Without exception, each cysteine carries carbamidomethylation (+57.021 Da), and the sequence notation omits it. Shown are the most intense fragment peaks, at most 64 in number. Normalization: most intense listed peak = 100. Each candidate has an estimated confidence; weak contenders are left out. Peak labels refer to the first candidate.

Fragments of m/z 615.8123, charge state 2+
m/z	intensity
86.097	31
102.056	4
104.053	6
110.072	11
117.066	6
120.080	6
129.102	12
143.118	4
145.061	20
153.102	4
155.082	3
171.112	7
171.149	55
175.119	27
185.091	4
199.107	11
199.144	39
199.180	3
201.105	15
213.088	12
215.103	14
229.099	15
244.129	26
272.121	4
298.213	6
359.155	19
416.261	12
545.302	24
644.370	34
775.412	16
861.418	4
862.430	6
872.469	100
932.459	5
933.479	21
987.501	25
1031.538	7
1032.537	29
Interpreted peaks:
imm E 102.056
imm M 104.053
a2+ 117.066
internal AV-CO 143.118
b2+ 145.061
internal AV 171.112
y1+ 175.119
internal DP-CO 185.091
internal PM-CO 201.105
internal DP 213.088
internal VD 215.103
internal PM 229.099
b3+ 244.129
b4+ 359.155
y4+ 416.261
y5+ 545.302
y6+ 644.370
y7+ 775.412
y8+ 872.469
y9+ 987.501
Proposed peptides: {"SGVDPMVEAAVR": "99%"}
Mods: none; Calculated monoisotopic mass: 1229.6074 Da; Precursor mass error: +2.1 ppm; Backbone bonds with an ion: 8 of 11; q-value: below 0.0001; Residues the ladder does not order: S1-G2, A9-V11

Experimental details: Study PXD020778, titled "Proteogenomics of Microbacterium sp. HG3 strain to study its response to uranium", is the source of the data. The sample was obtained from Microbacterium sp. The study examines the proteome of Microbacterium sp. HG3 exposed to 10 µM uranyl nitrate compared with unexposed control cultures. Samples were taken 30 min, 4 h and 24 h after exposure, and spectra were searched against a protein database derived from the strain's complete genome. The sample: strain: HG3. Cleaved with trypsin. Instrument | Q Exactive HF.